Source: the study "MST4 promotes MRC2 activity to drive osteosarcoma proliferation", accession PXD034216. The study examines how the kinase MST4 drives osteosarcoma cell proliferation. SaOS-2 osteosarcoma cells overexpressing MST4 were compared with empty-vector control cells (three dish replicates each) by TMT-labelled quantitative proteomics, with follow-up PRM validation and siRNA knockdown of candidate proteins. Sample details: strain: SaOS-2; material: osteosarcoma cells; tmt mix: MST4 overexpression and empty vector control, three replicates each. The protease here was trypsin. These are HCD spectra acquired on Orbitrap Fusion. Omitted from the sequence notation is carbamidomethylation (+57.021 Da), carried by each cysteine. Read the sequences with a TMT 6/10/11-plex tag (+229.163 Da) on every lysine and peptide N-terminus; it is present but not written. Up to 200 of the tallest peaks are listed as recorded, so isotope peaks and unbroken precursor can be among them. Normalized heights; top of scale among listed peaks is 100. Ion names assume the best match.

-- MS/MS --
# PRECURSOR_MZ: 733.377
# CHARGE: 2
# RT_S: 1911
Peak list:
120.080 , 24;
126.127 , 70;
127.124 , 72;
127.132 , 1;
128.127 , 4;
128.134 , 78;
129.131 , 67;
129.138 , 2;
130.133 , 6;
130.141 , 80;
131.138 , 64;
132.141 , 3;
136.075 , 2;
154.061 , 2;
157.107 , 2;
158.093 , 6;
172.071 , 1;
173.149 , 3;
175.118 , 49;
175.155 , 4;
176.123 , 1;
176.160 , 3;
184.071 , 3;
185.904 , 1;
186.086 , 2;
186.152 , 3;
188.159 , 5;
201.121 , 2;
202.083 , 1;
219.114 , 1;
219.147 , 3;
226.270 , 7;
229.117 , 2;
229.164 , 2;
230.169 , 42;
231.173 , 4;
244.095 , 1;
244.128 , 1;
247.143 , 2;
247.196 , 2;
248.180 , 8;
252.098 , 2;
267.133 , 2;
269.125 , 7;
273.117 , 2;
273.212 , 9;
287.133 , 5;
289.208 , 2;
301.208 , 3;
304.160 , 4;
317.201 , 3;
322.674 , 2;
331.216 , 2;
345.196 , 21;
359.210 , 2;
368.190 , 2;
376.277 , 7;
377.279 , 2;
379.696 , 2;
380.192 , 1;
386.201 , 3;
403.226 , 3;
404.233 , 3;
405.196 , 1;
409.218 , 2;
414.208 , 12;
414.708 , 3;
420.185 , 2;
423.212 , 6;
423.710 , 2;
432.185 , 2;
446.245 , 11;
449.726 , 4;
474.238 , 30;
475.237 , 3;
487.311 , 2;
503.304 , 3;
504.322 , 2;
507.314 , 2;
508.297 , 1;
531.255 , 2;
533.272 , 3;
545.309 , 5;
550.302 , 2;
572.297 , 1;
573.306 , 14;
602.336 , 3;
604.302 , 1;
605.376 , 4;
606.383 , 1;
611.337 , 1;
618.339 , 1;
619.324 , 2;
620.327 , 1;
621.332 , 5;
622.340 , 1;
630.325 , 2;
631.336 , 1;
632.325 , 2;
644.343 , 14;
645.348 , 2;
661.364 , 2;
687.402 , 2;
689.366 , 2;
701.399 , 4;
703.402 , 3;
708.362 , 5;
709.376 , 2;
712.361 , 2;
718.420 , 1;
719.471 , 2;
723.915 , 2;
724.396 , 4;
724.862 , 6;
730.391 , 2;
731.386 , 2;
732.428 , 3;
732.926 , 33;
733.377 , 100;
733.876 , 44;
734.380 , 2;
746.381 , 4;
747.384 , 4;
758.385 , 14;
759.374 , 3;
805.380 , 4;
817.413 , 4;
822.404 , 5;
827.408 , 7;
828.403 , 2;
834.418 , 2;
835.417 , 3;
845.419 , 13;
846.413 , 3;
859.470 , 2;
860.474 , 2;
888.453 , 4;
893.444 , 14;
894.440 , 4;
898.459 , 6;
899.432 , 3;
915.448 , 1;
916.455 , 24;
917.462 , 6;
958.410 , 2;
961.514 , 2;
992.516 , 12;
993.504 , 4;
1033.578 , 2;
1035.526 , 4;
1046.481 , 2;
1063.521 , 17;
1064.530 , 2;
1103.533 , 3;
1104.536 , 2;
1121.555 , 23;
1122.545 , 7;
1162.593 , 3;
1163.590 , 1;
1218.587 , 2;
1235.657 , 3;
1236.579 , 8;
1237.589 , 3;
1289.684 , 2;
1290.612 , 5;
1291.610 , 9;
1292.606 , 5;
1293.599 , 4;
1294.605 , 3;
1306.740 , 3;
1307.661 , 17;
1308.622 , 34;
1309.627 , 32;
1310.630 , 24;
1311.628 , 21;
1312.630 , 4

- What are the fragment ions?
  m/z 175.118: y1 +R
m/z 304.160: y2 +E
m/z 403.226: y3 +V
m/z 550.302: y4 +F
m/z 621.332: y5 +A
m/z 708.362: y6 +S
m/z 822.404: y7 +N
m/z 893.444: y8 +A
m/z 992.516: y9 +V
m/z 1121.555: y10 +Q(+0.98)
m/z 345.196: b1 +D
m/z 474.238: b2 +Q(+0.98)
m/z 573.306: b3 +V
m/z 644.343: b4 +A
m/z 758.385: b5 +N
m/z 845.419: b6 +S
m/z 916.455: b7 +A
m/z 1063.521: b8 +F
m/z 1162.593: b9 +V
m/z 157.107: y1-18
m/z 158.093: y1-17
m/z 287.133: y2-17
m/z 386.201: y3-17
m/z 533.272: y4-17
m/z 604.302: y5-17
m/z 805.380: y7-17
m/z 827.408: b6-18
m/z 899.432: b7-17
m/z 317.201: a1
m/z 446.245: a2
m/z 545.309: a3
m/z 730.391: a5
m/z 1035.526: a8
m/z 724.862: prec-17^2+
m/z 733.377: prec^2+
m/z 184.071: int. NS-18
m/z 186.086: int. AN
m/z 201.121: int. Q(+0.98)V-28
m/z 202.083: int. NS
m/z 219.114: int. AF
m/z 219.147: int. FV-28
m/z 229.117: int. Q(+0.98)V
m/z 247.143: int. FV
m/z 273.117: int. ANS
m/z 420.185: int. NSAF
m/z 120.080: imm F
m/z 230.169: tag ion
m/z 126.127: reporter
m/z 127.124: reporter
m/z 127.132: reporter
m/z 128.127: reporter
m/z 128.134: reporter
m/z 129.131: reporter
m/z 129.138: reporter
m/z 130.133: reporter
m/z 130.141: reporter
m/z 131.138: reporter
m/z 132.141: reporter M+1
m/z 176.123: y1 M+1
m/z 231.173: tag ion M+1
m/z 622.340: y5 M+1
m/z 645.348: b4 M+1
m/z 733.876: prec^2+ M+1
m/z 734.380: prec^2+ M+2
m/z 894.440: y8 M+1
m/z 917.462: b7 M+1
m/z 1064.530: b8 M+1
m/z 1163.590: b9 M+1

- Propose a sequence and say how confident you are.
  DQ(+0.98)VANSAFVER (confident)

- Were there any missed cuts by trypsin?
  No missed cleavages.